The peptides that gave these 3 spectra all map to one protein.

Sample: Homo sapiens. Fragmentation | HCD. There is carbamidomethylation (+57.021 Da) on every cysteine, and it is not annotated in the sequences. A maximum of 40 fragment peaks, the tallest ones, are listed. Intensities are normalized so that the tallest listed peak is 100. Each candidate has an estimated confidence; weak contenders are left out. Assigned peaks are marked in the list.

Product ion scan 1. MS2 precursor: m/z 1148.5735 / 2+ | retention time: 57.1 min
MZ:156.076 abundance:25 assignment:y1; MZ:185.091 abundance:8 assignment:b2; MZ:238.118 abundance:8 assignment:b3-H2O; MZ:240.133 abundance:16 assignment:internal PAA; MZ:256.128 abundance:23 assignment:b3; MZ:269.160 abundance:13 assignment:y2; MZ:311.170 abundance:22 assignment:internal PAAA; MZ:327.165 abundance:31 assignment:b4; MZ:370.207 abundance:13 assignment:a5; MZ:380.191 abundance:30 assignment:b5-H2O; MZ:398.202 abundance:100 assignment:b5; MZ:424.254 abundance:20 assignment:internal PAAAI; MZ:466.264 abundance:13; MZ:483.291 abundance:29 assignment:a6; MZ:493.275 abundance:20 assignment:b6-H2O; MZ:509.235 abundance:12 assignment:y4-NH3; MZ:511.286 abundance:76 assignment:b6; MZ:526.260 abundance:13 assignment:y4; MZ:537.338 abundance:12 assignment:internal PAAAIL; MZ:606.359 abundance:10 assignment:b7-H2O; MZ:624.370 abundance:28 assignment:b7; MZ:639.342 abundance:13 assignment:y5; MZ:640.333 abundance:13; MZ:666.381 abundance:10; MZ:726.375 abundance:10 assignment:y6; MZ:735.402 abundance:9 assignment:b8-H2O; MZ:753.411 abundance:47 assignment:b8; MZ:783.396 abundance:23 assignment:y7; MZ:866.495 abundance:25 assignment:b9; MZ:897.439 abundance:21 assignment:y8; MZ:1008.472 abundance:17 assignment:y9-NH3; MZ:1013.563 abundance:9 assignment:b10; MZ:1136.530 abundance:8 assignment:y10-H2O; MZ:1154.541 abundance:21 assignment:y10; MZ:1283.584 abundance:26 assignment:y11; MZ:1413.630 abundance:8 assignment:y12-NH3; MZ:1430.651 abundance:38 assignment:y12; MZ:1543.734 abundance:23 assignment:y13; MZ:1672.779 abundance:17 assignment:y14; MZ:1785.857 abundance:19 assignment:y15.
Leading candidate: SPAAAILELFEEQNGSLQELH
Posterior probability: 99%

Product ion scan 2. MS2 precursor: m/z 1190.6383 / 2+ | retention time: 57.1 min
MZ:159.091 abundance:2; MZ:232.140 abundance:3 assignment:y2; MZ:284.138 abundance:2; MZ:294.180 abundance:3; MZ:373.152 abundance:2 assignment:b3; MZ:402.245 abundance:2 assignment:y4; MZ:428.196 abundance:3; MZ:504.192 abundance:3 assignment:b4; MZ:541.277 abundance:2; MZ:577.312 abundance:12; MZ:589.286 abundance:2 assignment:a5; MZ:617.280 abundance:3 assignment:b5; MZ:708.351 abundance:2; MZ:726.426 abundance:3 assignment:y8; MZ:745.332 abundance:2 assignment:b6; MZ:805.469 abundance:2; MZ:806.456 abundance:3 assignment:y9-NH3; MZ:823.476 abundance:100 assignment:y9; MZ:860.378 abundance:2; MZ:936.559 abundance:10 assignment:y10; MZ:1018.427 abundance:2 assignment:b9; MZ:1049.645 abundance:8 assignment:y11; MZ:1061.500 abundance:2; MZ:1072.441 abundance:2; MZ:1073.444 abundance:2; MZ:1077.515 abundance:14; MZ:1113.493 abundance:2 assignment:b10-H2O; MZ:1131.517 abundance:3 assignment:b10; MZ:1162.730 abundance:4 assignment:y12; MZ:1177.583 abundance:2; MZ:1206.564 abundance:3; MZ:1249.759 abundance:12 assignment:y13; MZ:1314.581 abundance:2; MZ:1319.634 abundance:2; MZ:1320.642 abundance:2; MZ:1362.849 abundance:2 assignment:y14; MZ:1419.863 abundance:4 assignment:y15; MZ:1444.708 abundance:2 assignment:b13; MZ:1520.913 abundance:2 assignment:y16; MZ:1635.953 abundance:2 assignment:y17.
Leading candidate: (+42.01)-GCLMLQDTGISLLIPPGAVAVGR
Posterior probability: 99%

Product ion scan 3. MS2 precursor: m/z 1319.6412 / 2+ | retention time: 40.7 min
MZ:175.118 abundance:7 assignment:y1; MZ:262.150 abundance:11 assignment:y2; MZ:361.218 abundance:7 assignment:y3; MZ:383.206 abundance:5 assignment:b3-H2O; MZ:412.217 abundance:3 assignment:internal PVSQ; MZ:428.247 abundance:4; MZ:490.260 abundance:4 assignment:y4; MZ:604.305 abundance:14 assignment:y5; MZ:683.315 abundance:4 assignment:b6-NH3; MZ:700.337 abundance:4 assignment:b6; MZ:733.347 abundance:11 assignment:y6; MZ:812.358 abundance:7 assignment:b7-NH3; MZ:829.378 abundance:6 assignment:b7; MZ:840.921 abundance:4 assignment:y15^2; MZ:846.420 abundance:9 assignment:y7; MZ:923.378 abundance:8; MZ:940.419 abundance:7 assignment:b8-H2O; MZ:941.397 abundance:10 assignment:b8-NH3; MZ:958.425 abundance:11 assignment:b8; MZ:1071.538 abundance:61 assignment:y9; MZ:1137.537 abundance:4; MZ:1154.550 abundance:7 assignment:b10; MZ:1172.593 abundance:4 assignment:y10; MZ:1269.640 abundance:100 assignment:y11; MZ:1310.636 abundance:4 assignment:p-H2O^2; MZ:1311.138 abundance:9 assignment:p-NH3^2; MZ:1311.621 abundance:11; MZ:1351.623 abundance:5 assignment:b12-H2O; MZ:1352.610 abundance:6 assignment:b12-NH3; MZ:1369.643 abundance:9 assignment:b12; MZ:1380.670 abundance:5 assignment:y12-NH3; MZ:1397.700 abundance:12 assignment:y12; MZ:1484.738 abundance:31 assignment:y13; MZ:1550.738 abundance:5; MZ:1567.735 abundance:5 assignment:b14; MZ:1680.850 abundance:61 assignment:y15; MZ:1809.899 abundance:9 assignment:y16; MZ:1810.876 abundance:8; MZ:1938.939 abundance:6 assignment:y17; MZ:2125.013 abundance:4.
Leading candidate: WTLNGQEEPVSQPTPQLENEVSR
Posterior probability: 99%

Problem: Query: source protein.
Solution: UNC5C-like protein (UNC5CL, Q8IV45).

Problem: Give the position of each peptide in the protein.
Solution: WTLNGQEEPVSQPTPQLENEVSR (44-66), GCLMLQDTGISLLIPPGAVAVGR (113-135), SPAAAILELFEEQNGSLQELH (452-472).

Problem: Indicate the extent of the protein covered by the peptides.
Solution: covered=67; length=518 residues; coverage=13%